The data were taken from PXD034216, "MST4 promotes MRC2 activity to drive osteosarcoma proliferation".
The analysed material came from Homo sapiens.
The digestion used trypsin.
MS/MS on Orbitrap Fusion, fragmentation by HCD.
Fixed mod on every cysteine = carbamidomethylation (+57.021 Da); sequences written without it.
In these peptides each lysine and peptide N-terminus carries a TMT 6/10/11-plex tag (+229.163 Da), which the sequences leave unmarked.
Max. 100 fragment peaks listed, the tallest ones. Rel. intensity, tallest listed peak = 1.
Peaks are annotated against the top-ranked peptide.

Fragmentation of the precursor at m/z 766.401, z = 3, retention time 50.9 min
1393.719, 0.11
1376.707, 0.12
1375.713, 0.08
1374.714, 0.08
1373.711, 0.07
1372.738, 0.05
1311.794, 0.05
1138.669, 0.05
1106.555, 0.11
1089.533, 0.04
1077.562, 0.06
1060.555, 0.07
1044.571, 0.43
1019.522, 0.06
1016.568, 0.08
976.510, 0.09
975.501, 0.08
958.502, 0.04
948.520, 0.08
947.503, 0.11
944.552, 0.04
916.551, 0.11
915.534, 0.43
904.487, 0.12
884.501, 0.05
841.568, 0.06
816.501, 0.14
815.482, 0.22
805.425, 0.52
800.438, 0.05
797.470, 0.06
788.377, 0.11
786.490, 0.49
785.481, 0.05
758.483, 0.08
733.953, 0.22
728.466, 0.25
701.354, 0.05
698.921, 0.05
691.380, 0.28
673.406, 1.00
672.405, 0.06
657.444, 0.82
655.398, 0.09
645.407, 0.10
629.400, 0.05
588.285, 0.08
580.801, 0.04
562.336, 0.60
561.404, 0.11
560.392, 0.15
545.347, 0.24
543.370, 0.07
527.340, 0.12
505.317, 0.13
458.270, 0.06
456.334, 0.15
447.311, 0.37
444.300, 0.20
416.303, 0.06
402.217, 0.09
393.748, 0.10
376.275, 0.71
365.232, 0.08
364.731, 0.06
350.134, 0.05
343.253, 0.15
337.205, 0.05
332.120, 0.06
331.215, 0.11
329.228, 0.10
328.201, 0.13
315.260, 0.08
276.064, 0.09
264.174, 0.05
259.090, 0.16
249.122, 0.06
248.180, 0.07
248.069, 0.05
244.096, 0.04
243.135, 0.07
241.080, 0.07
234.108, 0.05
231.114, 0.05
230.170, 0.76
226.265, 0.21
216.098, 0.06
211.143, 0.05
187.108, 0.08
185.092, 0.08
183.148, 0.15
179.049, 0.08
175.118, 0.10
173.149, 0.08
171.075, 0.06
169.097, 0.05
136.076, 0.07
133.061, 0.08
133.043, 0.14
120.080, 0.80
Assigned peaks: 376.275 = y1; 505.317 = y2; 562.336 = y3; 691.380 = y4; 805.425 = y5; 904.487 = y6; 1019.522 = y7; 1106.555 = y8; 331.215 = b1; 444.300 = b2; 545.347 = b3; 673.406 = b4; 786.490 = b5; 915.534 = b6; 1044.571 = b7; 1393.719 = b10; 1089.533 = y8-NH3; 527.340 = b3-H2O; 655.398 = b4-H2O; 416.303 = a2; 645.407 = a4; 241.080 = internal EE-H2O; 243.135 = internal IE; 259.090 = internal EE; 332.120 = internal FSD-H2O; 350.134 = internal FSD; 120.080 = immonium F; 230.170 = tag ion
Assignment: TITQIEEFSDVNEGEK (firm)
Modified residues: only the fixed ones | Chemical formula: C94[13C]8H163N21[15N]2O36 | Calculated monoisotopic mass: 2296.1840 Da | Source protein: Polycomb protein SUZ12 (SUZ12, Q15022) | Residues: 596-611 | Taxon: Homo sapiens